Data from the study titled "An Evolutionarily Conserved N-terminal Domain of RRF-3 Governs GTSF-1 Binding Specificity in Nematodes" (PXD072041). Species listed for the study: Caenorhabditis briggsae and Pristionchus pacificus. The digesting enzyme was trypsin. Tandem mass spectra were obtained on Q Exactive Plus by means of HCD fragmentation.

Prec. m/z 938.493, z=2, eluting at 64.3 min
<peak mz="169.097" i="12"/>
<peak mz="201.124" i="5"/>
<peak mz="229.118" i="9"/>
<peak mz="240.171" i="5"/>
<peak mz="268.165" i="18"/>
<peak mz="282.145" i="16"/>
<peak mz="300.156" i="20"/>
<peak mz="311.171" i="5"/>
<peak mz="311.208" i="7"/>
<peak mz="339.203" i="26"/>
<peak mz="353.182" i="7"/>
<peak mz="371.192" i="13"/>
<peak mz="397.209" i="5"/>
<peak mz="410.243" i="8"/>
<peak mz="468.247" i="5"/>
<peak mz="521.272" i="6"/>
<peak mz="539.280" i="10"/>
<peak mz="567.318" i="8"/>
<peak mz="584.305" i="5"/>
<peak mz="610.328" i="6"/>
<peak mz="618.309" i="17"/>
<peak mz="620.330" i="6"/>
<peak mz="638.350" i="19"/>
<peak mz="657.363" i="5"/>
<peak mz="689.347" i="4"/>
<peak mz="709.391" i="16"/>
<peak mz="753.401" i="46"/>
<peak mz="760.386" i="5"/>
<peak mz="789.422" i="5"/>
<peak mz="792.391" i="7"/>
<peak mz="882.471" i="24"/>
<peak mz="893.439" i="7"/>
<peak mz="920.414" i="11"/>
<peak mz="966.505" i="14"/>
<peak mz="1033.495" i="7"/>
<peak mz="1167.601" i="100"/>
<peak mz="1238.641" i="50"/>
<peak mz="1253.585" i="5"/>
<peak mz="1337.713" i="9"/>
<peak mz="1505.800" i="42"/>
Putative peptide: EVAAPAVAPSTPGAGPIDGAK
How sure: 0.90
Modifications: none | Elemental formula: C82H134N22O28 | Theoretical neutral mass: 1874.9738 Da | Backbone bonds with an ion: 9 of 20 | Species: Pristionchus pacificus | Precursor neutral mass: 1874.971 Da | Order not fixed by the main ion series: E1-V2, P9-T11, P12-A14, G15-K21
Assigned peaks:
<peak mz="169.097" i="12"/> = int. AP
<peak mz="201.124" i="5"/> = a2+
<peak mz="229.118" i="9"/> = b2+
<peak mz="240.171" i="5"/> = unassigned
<peak mz="268.165" i="18"/> = int. PAV
<peak mz="282.145" i="16"/> = b3-H2O+
<peak mz="300.156" i="20"/> = b3+
<peak mz="311.171" i="5"/> = int. AAPA
<peak mz="311.208" i="7"/> = unassigned
<peak mz="339.203" i="26"/> = int. VAAP
<peak mz="353.182" i="7"/> = b4-H2O+
<peak mz="371.192" i="13"/> = b4+
<peak mz="397.209" i="5"/> = unassigned
<peak mz="410.243" i="8"/> = unassigned
<peak mz="468.247" i="5"/> = b5+
<peak mz="521.272" i="6"/> = b6-H2O+
<peak mz="539.280" i="10"/> = b6+
<peak mz="567.318" i="8"/> = unassigned
<peak mz="584.305" i="5"/> = y13++
<peak mz="610.328" i="6"/> = unassigned
<peak mz="618.309" i="17"/> = unassigned
<peak mz="620.330" i="6"/> = unassigned
<peak mz="638.350" i="19"/> = b7+
<peak mz="657.363" i="5"/> = y7+
<peak mz="689.347" i="4"/> = unassigned
<peak mz="709.391" i="16"/> = b8+
<peak mz="753.401" i="46"/> = y17++
<peak mz="760.386" i="5"/> = unassigned
<peak mz="789.422" i="5"/> = unassigned
<peak mz="792.391" i="7"/> = unassigned
<peak mz="882.471" i="24"/> = y10+
<peak mz="893.439" i="7"/> = unassigned
<peak mz="920.414" i="11"/> = unassigned
<peak mz="966.505" i="14"/> = unassigned
<peak mz="1033.495" i="7"/> = unassigned
<peak mz="1167.601" i="100"/> = y13+
<peak mz="1238.641" i="50"/> = y14+
<peak mz="1253.585" i="5"/> = unassigned
<peak mz="1337.713" i="9"/> = y15+
<peak mz="1505.800" i="42"/> = y17+